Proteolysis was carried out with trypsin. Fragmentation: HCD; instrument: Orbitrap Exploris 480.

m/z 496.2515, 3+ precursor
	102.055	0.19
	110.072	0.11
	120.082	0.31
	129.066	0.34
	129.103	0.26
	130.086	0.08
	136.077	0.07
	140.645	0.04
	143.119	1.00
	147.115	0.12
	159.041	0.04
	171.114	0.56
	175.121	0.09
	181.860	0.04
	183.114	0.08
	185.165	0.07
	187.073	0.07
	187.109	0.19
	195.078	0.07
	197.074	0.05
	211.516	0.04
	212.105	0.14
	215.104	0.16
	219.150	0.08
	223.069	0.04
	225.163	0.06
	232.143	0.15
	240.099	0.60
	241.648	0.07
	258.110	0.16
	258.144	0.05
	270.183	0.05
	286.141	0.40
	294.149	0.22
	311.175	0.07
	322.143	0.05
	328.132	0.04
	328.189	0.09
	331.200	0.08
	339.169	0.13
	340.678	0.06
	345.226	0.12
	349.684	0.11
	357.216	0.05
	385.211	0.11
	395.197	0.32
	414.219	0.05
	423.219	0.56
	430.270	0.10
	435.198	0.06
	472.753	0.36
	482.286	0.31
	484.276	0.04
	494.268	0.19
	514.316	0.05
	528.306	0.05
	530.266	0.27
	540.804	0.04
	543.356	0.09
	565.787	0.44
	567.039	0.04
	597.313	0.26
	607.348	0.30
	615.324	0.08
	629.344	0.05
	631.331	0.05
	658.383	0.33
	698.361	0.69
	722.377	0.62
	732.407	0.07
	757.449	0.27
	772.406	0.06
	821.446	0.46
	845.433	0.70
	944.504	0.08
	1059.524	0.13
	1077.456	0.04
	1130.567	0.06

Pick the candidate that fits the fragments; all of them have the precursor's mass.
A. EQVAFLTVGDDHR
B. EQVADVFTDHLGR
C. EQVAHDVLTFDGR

EQVADVFTDHLGR, listed as B.

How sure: 0.99
Ion assignments:
175.12	y1
232.14	y2
345.23	y3
482.29	y4
241.65	y4^2+
597.31	y5
698.36	y6
349.68	y6^2+
845.43	y7
423.22	y7^2+
944.50	y8
472.75	y8^2+
1059.52	y9
530.27	y9^2+
1130.57	y10
565.79	y10^2+
615.32	y11^2+
258.11	b2
340.68	y6-H2O^2+
414.22	y7-H2O^2+
240.10	b2-H2O
339.17	b3-H2O
102.06	a1
187.07	int. AD
187.11	int. DV-CO
215.10	int. DV
286.14	int. VAD
110.07	imm H
120.08	imm F
Further peaks fit a co-eluting peptide: GIVDLVTM[+15.9949]K, 2+, precursor 496.28. Ions: y1 147.12, b2 171.11, b3 270.18, y2 294.15, b4 385.21, y3 395.20, y4 494.27, y5 607.35, y6 722.38, y7 821.45